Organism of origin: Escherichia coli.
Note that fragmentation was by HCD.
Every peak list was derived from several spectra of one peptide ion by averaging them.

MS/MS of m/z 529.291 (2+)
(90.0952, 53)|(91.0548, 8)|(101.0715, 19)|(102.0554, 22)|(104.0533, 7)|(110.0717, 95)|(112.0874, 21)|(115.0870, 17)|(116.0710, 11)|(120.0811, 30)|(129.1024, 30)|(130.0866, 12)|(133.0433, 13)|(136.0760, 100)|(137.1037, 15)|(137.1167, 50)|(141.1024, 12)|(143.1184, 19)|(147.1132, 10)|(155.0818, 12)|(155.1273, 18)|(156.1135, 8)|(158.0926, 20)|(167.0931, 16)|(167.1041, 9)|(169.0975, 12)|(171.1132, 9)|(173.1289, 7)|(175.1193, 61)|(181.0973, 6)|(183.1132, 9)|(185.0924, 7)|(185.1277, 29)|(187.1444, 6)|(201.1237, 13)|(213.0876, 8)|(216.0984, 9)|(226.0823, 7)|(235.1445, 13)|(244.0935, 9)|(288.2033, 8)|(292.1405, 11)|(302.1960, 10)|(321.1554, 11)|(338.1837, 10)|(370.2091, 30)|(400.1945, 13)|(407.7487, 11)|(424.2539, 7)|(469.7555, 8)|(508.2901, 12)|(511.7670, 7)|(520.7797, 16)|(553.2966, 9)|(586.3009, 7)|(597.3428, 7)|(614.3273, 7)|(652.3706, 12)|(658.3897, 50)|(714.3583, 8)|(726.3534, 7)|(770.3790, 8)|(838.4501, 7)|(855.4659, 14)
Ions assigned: 175.1193 (y1) | 288.2033 (y2) | 658.3897 (y6) | 407.7487 (y7^2+) | 244.0935 (b2) | 400.1945 (b3) | 770.3790 (b7) | 158.0926 (y1-NH3) | 226.0823 (b2-H2O) | 216.0984 (a2) | 520.7797 (p-NH3^2+) | 102.0554 (immonium E) | 112.0874 (immonium R-NH3)
Possible identities:
1) NERPATTLR (99%)
Mods: none
Chemical formula: C43H76N16O15
Theoretical neutral mass: 1056.5676 Da
Intensity explained: 23%
Species: Escherichia coli